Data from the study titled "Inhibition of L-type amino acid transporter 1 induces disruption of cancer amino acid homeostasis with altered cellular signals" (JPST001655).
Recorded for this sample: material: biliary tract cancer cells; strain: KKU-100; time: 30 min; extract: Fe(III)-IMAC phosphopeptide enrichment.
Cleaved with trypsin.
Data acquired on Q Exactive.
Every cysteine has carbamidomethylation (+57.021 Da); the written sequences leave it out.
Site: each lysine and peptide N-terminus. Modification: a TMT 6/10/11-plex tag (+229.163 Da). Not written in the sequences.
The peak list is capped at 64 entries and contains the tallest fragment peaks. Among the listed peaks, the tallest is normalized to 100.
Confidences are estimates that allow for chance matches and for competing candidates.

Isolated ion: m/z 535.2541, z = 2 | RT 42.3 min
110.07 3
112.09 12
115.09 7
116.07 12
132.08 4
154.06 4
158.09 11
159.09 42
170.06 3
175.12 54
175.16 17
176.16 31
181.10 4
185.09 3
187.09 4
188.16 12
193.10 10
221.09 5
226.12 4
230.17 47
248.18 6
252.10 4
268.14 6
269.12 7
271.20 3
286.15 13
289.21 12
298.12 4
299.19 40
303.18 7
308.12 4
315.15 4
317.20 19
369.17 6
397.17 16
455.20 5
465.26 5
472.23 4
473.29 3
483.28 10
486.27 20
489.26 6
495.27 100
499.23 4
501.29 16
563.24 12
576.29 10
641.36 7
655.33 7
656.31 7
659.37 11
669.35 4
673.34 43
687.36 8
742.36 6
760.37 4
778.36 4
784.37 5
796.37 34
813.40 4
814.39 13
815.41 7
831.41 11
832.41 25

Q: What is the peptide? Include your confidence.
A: S(ph)PSWAGR (0.99)

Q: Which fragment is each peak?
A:
  175.12 y1+
  230.17 intact tag
  673.34 y6+
  159.09 Imm-W
  486.27 precursor-H3PO4++
  397.17 b1+
  286.15 y3-NH3+
  112.09 Imm-R-NH3
  563.24 b3-H2O+
  158.09 y1-NH3+
  483.28 b3-H3PO4+
  576.29 y5+
  656.31 y6-NH3+
  303.18 y3+
  655.33 y6-H2O+
  489.26 y4+
  369.17 a1+
  315.15 WAG internal
  499.23 PSWAG internal
  472.23 y4-NH3+
  669.35 b4-H3PO4+

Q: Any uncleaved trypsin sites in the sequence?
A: The peptide contains none.

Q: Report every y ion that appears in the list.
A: y1, y3, y4, y5 and y6.